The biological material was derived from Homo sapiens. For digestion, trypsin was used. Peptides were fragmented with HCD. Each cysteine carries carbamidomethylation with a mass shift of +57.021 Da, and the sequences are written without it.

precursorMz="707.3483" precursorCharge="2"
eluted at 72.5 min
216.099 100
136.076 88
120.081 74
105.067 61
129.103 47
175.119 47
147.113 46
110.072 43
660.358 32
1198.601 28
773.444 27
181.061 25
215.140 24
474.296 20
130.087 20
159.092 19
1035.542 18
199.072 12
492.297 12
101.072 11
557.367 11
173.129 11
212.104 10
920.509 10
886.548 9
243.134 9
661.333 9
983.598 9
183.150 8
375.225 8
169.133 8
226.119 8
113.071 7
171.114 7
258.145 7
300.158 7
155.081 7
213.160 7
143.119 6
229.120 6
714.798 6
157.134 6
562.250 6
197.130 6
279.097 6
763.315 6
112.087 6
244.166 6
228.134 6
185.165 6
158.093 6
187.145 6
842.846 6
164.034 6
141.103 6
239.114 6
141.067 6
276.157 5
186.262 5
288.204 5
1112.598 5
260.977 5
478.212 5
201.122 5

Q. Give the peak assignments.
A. immonium Q = 101.072; immonium F = 120.081; y1-H2O = 129.103; y1-NH3 = 130.087; immonium Y = 136.076; y1 = 147.113; b2-NH3 = 199.072; b2 = 216.099; int VE = 229.120; y2-H2O = 258.145; y2 = 276.157; int YN[Deamidated] = 279.097; int IAD = 300.158; y3 = 375.225; y4 = 474.296; y6 = 660.358; y7 = 773.444; y8 = 920.509; y9 = 1035.542; y10 = 1198.601

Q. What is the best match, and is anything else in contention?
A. SQYN[Deamidated]FIADVVEK
Confidence: 99%

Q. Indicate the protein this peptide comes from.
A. Serine protease HTRA2, mitochondrial (HTRA2, O43464), residues 145 to 156.

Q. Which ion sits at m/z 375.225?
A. m/z 375.225 is y3: the last 3 residues (VEK), charge 1+.

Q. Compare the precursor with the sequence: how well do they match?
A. A theoretical m/z of 707.3485 puts the error at -0.2 ppm.

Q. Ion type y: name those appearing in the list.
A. y1, y2, y3, y4, y6, y7, y8, y9 and y10.